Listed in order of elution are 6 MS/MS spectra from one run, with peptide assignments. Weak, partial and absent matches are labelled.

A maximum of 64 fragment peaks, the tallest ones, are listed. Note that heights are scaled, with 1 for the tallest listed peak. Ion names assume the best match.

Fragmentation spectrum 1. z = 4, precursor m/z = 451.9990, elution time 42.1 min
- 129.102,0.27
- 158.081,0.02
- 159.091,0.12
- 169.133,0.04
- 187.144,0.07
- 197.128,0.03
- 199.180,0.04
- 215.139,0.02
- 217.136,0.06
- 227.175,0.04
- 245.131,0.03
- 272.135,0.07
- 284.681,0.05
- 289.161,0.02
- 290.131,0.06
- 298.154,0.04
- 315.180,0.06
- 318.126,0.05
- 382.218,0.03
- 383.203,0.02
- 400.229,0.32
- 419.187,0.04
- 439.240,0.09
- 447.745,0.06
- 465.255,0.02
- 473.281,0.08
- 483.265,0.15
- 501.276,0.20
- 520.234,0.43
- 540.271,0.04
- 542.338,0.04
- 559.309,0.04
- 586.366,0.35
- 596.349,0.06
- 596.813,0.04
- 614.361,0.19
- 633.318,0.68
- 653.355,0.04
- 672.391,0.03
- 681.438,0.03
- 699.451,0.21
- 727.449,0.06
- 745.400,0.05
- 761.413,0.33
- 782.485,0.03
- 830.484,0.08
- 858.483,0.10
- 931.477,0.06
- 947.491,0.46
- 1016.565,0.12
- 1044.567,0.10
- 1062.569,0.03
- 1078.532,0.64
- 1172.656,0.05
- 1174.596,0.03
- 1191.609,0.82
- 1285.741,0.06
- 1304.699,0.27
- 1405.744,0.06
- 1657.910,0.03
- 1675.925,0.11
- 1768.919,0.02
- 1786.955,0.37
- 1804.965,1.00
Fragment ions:
m/z 419.187: y3
m/z 520.234: y4
m/z 633.318: y5
m/z 761.413: y6
m/z 947.491: y7
m/z 1078.532: y8
m/z 1191.609: y9
m/z 1304.699: y10
m/z 1405.744: y11
m/z 272.135: b2
m/z 400.229: b3
m/z 501.276: b4
m/z 614.361: b5
m/z 727.449: b6
m/z 858.483: b7
m/z 1044.567: b8
m/z 1172.656: b9
m/z 1285.741: b10
m/z 1657.910: b13
m/z 1174.596: y9-NH3
m/z 382.218: b3-H2O
m/z 383.203: b3-NH3
m/z 483.265: b4-H2O
m/z 596.349: b5-H2O
m/z 473.281: a4
m/z 586.366: a5
m/z 699.451: a6
m/z 830.484: a7
m/z 1016.565: a8
m/z 447.745: prec-NH3(4+)
m/z 1804.965: prec
m/z 187.144: internal TI-CO
m/z 197.128: internal TI-H2O
m/z 199.180: internal II-CO
m/z 215.139: internal TI
m/z 217.136: internal IM-CO
m/z 227.175: internal II
m/z 245.131: internal IM
m/z 290.131: internal MW-CO
m/z 315.180: internal WK
m/z 318.126: internal MW
m/z 559.309: internal IMWK
m/z 159.091: immonium W
Shortlist:
1) RDKTIIMWKLTRDE: 99%

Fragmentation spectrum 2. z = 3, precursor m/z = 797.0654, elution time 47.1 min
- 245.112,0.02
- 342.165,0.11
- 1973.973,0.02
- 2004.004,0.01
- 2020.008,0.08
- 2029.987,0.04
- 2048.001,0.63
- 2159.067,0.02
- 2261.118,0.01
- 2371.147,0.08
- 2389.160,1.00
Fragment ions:
m/z 245.112: y2
m/z 342.165: y3
m/z 1973.973: y16
m/z 2159.067: y18
m/z 2048.001: b17
m/z 2029.987: b17-H2O
m/z 2020.008: a17
m/z 2389.160: prec
Shortlist:
1) ETGQGYQRFLLYNRSPHPPE: 60%

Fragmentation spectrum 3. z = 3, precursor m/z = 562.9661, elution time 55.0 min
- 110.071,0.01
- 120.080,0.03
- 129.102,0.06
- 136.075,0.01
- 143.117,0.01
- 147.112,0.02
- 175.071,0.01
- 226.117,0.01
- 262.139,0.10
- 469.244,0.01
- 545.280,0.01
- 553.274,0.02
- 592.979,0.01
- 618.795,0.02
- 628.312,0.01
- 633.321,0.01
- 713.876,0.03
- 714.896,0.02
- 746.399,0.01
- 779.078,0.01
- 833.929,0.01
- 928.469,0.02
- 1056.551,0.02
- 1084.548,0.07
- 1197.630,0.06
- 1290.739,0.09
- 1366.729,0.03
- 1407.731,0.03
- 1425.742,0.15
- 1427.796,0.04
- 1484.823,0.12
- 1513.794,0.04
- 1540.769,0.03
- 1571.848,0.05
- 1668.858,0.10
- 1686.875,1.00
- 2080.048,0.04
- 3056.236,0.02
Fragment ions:
m/z 147.112: y1
m/z 262.139: y2
m/z 1290.739: y11
m/z 1427.796: y12
m/z 1484.823: y13
m/z 1571.848: y14
m/z 469.244: b9(2+)
m/z 1084.548: b10
m/z 1197.630: b11
m/z 1425.742: b13
m/z 1540.769: b14
m/z 129.102: y1-H2O
m/z 1407.731: b13-H2O
m/z 175.071: a2
m/z 1056.551: a10
m/z 1686.875: prec
m/z 110.071: immonium H
m/z 120.080: immonium F
Shortlist:
1) DSGHTLRGLFIIDDK: 99%

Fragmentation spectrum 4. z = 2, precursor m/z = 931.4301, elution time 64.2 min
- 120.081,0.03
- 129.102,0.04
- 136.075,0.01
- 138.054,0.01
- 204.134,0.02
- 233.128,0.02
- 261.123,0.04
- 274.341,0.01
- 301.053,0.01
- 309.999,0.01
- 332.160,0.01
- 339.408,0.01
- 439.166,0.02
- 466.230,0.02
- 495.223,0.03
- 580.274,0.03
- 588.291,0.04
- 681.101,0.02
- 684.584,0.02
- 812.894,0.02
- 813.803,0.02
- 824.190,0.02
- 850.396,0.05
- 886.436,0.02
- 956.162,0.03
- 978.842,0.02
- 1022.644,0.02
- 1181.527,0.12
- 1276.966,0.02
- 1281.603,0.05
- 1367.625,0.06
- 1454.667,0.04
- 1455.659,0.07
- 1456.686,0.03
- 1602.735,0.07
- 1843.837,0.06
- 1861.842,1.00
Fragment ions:
m/z 204.134: y2
m/z 466.230: y4
m/z 580.274: y5
m/z 1181.527: y10
m/z 1367.625: y12
m/z 1454.667: y13
m/z 261.123: b2
m/z 495.223: b4
m/z 233.128: a2
m/z 1861.842: prec
m/z 120.081: immonium F
m/z 136.075: immonium Y
Shortlist:
1) YPFSSVTEEELNFDKG: 90%

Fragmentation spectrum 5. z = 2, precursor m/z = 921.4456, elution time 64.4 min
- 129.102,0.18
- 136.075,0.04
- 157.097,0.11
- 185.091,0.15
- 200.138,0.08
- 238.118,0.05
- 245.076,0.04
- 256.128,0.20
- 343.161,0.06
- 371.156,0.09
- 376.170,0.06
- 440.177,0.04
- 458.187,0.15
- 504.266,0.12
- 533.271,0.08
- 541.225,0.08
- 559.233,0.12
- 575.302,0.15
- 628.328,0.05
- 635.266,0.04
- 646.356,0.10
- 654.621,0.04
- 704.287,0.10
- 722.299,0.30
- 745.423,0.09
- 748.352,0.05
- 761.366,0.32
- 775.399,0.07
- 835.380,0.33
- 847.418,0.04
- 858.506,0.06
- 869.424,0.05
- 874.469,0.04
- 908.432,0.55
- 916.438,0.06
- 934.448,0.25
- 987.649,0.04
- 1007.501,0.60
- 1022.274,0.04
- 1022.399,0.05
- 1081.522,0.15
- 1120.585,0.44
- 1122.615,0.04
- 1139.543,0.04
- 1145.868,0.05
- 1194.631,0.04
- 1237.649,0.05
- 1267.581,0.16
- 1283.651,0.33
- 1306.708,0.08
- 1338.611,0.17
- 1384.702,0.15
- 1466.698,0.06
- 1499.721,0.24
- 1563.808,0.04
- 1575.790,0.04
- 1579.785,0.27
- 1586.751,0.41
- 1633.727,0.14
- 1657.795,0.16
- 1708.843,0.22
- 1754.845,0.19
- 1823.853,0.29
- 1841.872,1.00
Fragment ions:
m/z 376.170: y3
m/z 504.266: y4
m/z 575.302: y5
m/z 761.366: y7
m/z 908.432: y8
m/z 1007.501: y9
m/z 1120.585: y10
m/z 1283.651: y11
m/z 1384.702: y12
m/z 1499.721: y13
m/z 1586.751: y14
m/z 1657.795: y15
m/z 1754.845: y16
m/z 185.091: b2
m/z 256.128: b3
m/z 343.161: b4
m/z 458.187: b5
m/z 559.233: b6
m/z 722.299: b7
m/z 835.380: b8
m/z 934.448: b9
m/z 1081.522: b10
m/z 1267.581: b12
m/z 1338.611: b13
m/z 1466.698: b14
m/z 1579.785: b15
m/z 1708.843: b16
m/z 245.076: y2-H2O
m/z 238.118: b3-H2O
m/z 440.177: b5-H2O
m/z 541.225: b6-H2O
m/z 704.287: b7-H2O
m/z 916.438: b9-H2O
m/z 157.097: a2
m/z 1841.872: prec
m/z 200.138: internal AK
m/z 371.156: internal PASD
m/z 635.266: internal PASDTY
m/z 136.075: immonium Y
Shortlist:
1) SPASDTYIVFGEAKIED: 99%

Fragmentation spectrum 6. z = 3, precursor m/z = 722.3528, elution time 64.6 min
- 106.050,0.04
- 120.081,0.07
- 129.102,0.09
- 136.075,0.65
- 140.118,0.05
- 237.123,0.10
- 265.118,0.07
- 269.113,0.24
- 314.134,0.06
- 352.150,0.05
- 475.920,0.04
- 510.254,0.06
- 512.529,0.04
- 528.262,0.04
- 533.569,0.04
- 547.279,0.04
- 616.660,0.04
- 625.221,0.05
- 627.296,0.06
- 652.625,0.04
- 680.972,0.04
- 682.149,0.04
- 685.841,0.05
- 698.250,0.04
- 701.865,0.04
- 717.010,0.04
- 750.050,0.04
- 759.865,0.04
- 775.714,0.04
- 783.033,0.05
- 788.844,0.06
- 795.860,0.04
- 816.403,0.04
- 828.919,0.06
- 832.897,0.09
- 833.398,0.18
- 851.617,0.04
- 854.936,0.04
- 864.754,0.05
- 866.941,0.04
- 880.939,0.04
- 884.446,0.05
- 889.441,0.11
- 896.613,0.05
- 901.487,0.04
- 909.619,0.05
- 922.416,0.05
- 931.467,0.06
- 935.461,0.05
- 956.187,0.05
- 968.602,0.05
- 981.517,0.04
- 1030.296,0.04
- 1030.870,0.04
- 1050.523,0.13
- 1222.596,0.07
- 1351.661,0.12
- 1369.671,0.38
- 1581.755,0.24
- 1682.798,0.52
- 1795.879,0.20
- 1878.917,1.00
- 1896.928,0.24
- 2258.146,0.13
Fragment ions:
m/z 106.050: y1
m/z 269.113: y2
m/z 625.221: b6
m/z 1050.523: b10
m/z 1222.596: b12
m/z 1369.671: b13
m/z 1581.755: b15
m/z 1682.798: b16
m/z 1795.879: b17
m/z 1896.928: b18
m/z 352.150: y3-H2O
m/z 1351.661: b13-H2O
m/z 832.897: b16-H2O(2+)
m/z 889.441: b17-H2O(2+)
m/z 1878.917: b18-H2O
m/z 237.123: internal TY-CO
m/z 265.118: internal TY
m/z 314.134: internal PDT
m/z 528.262: internal PDTLT
m/z 120.081: immonium F
m/z 136.075: immonium Y
Shortlist:
1) GDDAHEAKLIATFPDTLTYS: 90%

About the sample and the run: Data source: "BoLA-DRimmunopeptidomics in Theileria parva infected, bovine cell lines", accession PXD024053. The sample under study is from Bos taurus. The spectra come from peptides that were not subjected to protease digestion.